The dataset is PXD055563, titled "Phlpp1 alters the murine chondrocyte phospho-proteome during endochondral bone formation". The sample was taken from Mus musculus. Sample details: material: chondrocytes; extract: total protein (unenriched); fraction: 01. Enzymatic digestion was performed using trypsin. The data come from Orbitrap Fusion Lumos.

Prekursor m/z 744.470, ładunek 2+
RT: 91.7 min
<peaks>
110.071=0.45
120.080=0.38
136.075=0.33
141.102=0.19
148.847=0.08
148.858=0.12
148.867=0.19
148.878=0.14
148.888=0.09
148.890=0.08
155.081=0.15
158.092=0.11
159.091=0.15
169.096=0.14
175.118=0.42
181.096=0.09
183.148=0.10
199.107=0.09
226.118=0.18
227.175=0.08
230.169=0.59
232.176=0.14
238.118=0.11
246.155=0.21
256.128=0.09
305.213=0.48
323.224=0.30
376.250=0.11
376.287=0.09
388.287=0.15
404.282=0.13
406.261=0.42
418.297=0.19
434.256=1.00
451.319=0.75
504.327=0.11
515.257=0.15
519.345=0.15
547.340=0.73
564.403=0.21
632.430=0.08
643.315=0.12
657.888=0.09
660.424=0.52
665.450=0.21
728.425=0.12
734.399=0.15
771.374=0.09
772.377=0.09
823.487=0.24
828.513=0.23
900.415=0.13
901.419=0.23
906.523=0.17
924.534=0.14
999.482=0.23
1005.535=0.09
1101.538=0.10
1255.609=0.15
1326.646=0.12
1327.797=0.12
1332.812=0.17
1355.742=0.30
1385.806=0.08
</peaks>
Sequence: [TMTpro]-EIIYTLK[TMTpro]
Estimated probability: 0.50
Next best: [TMTpro]-EILYTLK[TMTpro] [0.50]
These differ only by I and L, which have the same mass.
Neutral mass: 1486.925 Da
Peak labels (best match): 451.32 y1, 564.40 y2, 665.45 y3, 828.51 y4, 434.26 b1, 547.34 b2, 660.42 b3, 823.49 b4, 924.53 b5, 906.52 b5-H2O, 406.26 a1, 519.35 a2, 632.43 a3, 136.08 imm Y, 305.21 whole tag